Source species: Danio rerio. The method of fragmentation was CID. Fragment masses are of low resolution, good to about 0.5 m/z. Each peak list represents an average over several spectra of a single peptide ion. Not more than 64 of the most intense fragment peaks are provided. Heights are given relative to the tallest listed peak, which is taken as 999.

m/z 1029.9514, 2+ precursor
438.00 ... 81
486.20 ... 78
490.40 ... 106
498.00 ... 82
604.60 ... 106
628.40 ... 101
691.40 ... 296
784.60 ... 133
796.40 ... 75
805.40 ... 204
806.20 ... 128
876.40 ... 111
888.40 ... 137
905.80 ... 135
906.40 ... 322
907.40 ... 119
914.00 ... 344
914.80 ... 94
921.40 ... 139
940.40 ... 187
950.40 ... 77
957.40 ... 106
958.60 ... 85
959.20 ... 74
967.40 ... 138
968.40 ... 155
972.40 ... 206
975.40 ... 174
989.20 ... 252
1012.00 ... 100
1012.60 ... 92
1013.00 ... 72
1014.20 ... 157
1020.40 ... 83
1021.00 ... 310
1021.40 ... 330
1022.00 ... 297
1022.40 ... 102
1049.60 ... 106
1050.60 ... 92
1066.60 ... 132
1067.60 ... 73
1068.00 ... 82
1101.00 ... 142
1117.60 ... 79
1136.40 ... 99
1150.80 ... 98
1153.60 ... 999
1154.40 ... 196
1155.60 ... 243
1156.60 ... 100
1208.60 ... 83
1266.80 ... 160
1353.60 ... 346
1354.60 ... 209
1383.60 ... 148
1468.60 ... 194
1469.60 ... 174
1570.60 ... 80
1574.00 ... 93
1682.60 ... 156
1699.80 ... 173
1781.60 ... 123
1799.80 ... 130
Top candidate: MTSTGLDSLSC[Carbamidomethyl]TNSDEVNK
Confidence: confident, 99%
Also possible: none close
Molecular formula: C80H135N23O36S2; Order not shown by the fragments: M1-T2, S3-L6, C11-T12, S14-D15, V17-K19
Peaks accounted for:
438.00 ... 81 unknown
486.20 ... 78 unknown
490.40 ... 106 unknown
498.00 ... 82 unknown
604.60 ... 106 unknown
628.40 ... 101 unknown
691.40 ... 296 y6
784.60 ... 133 unknown
796.40 ... 75 unknown
805.40 ... 204 y7
806.20 ... 128 unknown
876.40 ... 111 unknown
888.40 ... 137 b9-H2O or y8-H2O
905.80 ... 135 unknown
906.40 ... 322 y8 or b9
907.40 ... 119 unknown
914.00 ... 344 y17 2+
914.80 ... 94 unknown
921.40 ... 139 unknown
940.40 ... 187 unknown
950.40 ... 77 unknown
957.40 ... 106 unknown
958.60 ... 85 unknown
959.20 ... 74 unknown
967.40 ... 138 unknown
968.40 ... 155 unknown
972.40 ... 206 unknown
975.40 ... 174 b10-H2O
989.20 ... 252 unknown
1012.00 ... 100 unknown
1012.60 ... 92 unknown
1013.00 ... 72 unknown
1014.20 ... 157 unknown
1020.40 ... 83 unknown
1021.00 ... 310 unknown
1021.40 ... 330 prec-H2O 2+
1022.00 ... 297 unknown
1022.40 ... 102 unknown
1049.60 ... 106 unknown
1050.60 ... 92 unknown
1066.60 ... 132 y9
1067.60 ... 73 y9 isotope
1068.00 ... 82 unknown
1101.00 ... 142 unknown
1117.60 ... 79 unknown
1136.40 ... 99 unknown
1150.80 ... 98 unknown
1153.60 ... 999 y10
1154.40 ... 196 y10 isotope
1155.60 ... 243 unknown
1156.60 ... 100 unknown
1208.60 ... 83 unknown
1266.80 ... 160 y11
1353.60 ... 346 y12
1354.60 ... 209 y12 isotope
1383.60 ... 148 unknown
1468.60 ... 194 y13
1469.60 ... 174 y13 isotope
1570.60 ... 80 b15
1574.00 ... 93 unknown
1682.60 ... 156 b16-NH3
1699.80 ... 173 b16
1781.60 ... 123 unknown
1799.80 ... 130 unknown